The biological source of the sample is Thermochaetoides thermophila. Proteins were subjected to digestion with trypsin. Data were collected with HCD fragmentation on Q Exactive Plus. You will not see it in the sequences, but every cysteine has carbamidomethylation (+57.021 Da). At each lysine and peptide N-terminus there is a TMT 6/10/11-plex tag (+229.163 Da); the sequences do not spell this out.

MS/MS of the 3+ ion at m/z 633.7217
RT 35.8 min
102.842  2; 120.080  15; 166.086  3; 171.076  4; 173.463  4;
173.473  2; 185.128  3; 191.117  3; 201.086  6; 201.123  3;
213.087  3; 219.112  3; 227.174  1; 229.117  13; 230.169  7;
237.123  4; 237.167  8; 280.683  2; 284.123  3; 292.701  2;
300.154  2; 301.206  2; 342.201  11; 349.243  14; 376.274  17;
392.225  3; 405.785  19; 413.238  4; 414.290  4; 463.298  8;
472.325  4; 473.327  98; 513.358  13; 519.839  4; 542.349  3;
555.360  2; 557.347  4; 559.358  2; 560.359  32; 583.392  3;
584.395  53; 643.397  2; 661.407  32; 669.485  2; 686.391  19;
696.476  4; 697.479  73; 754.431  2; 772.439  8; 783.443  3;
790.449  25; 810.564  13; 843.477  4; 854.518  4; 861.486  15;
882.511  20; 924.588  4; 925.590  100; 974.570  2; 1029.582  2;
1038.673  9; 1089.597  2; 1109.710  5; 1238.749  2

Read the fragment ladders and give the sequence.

With m/z 633.7217 and charge 3+, the precursor has a neutral mass of 1898.143 Da.

For the y series, read from the C-terminus and start from water plus a proton (19.018):
y1 376.274: +357.256 = K(+229.16)
y2 473.327: +97.053 = P
y3 560.359: +87.032 = S
y4 661.407: +101.048 = T
y5 790.449: +129.042 = E
y6 861.486: +71.037 = A
y7 974.570: +113.084 = L/I
y8 1089.597: +115.027 = D
Difference between MH+ and the last y ion: 809.55 = a gap (residues unknown)

Beginning at a proton (1.007), read the b ions from the N-terminus:
b1 301.206: +300.199 = A with the terminal +229.16
b2 414.290: +113.084 = L/I
b3 513.358: +99.068 = V
b4 584.395: +71.037 = A
b5 697.479: +113.084 = L/I
b6 810.564: +113.085 = L/I
b7 925.590: +115.026 = D
b8 1038.673: +113.083 = L/I
b9 1109.710: +71.037 = A
b10 1238.749: +129.039 = E

The spectrum is assigned to ALVALIDLAETSPK, calculated mass 1898.149 Da. The steps do not tell L from I, so the letters chosen there are not shown by the ladders.

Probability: 99%
Fragment ions: AL internal (185.128), AE internal (201.086), ID-CO internal (201.123), LI internal (227.174), ID internal (229.117), whole tag (230.169), y2 2+ (237.167), y3 2+ (280.683), DLA internal (300.154), b1 (301.206), LID internal (342.201), y1 (376.274), ALID internal (413.238), b2 (414.290), y2 (473.327), b3 (513.358), y3-H2O (542.349), y3 (560.359), b4 (584.395), y4-H2O (643.397), y4 (661.407), a5 (669.485), b5 (697.479), y5-H2O (772.439), y5 (790.449), b6 (810.564), y6-H2O (843.477), y6 (861.486), b7 (925.590), y7 (974.570), b8 (1038.673), y8 (1089.597), b9 (1109.710), b10 (1238.749)